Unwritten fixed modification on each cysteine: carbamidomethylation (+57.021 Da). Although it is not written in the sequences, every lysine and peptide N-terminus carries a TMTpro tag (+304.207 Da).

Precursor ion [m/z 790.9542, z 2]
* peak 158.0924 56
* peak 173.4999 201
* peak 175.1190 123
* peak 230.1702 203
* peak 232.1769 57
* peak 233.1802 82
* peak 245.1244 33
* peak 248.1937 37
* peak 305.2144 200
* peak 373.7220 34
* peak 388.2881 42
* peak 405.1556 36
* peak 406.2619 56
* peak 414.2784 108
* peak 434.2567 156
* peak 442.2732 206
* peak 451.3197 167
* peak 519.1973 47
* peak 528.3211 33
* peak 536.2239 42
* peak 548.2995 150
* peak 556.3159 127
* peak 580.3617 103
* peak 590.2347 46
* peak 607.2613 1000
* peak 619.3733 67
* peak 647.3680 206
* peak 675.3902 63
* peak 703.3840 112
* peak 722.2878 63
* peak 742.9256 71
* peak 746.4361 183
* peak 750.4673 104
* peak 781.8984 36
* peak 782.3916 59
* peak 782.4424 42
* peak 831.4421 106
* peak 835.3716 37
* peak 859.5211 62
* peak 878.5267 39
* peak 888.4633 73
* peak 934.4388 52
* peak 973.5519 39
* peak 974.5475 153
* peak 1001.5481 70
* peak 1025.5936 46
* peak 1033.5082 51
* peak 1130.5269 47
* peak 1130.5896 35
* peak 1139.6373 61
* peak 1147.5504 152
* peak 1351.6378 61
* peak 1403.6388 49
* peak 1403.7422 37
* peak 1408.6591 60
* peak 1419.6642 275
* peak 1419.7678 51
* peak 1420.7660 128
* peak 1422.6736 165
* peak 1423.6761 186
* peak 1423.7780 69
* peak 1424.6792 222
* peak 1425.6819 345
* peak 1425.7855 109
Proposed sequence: HNFQGIEK (very high)
Modifications: only the fixed ones; Chemical formula: C59[13C]14H115N15[15N]4O19; Calculated mass: 1579.8968 Da; Intensity explained: 24%; Cleavages seen: 7 of 7; Neutral mass: 1579.894 Da
Fragment annotation:
442.2732  b1
305.2144  tag ion
451.3197  y1
556.3159  b2
703.3840  b3
414.2784  a1
831.4421  b4
750.4673  y4
580.3617  y2
888.4633  b5
1001.5481  b6
675.3902  a3
1139.6373  y7
1025.5936  y6
782.4424  precursor-17^2
973.5519  a6
878.5267  y5
1130.5896  b7
528.3211  a2

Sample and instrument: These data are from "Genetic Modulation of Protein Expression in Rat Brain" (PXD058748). This one is from Rattus norvegicus. The sample: material: whole brain. The proteins underwent trypsin digestion. Fragmentation: HCD; instrument: Orbitrap Fusion.